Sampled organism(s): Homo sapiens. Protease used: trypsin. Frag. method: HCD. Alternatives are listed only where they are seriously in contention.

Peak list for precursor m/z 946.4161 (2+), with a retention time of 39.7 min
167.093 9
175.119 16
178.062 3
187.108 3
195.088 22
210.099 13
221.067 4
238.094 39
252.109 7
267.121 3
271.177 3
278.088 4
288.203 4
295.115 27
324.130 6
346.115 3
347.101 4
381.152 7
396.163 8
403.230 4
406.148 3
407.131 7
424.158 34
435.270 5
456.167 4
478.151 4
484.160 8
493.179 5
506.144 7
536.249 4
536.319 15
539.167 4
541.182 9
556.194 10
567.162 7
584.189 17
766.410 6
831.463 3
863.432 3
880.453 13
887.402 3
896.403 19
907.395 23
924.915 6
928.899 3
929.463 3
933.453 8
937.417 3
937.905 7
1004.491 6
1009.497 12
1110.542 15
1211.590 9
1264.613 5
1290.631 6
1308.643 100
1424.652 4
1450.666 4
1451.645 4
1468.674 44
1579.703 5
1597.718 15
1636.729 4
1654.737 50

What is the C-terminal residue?
The residue is arginine (R).

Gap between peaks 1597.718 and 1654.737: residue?
The gap comes to 57.019. The residue that fits is glycine (G), residue mass 57.021.

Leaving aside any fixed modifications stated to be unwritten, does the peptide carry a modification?
Yes. To report: carbamylation on the N-terminus and carbamidomethylation on C5.

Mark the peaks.
175.119 is y1 +R, 288.203 is y2 +I, 435.270 is y3 +F, 536.319 is y4 +T, 766.410 is y6 +TE, 880.453 is y7 +N, 1009.497 is y8 +E, 1110.542 is y9 +T, 1211.590 is y10 +T, 1308.643 is y11 +P, 1468.674 is y12 +C[Carbamidomethyl], 1597.718 is y13 +E, 1654.737 is y14 +G, 896.403 is y15^2+ +H, 238.094 is b2 +[Carbamyl]-GH, 295.115 is b3 +G, 424.158 is b4 +E, 584.189 is b5 +C[Carbamidomethyl], 271.177 is y2-17, 863.432 is y7-17, 1290.631 is y11-18, 1450.666 is y12-18, 1451.645 is y12-17, 1579.703 is y13-18, 1636.729 is y14-18, 887.402 is y15-18^2+, 406.148 is b4-18, 210.099 is a2, 267.121 is a3, 396.163 is a4, 556.194 is a5, 937.417 is parent-18^2+, 937.905 is parent-17^2+, 167.093 is int HG-28, 195.088 is int HG, 324.130 is int HGE, 347.101 is int GEC[Carbamidomethyl], 484.160 is int HGEC[Carbamidomethyl]

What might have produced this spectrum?
[Carbamyl]-GHGEC[Carbamidomethyl]PTTENTETFIR - confident

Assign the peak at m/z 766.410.
m/z 766.410 represents y6, namely the last 6 residues (TETFIR), charge 1+.

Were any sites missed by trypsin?
None present.

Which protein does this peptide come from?
mRNA-capping enzyme (RNGTT, O60942), residues 93 to 108.

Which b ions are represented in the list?
b2, b3, b4 and b5.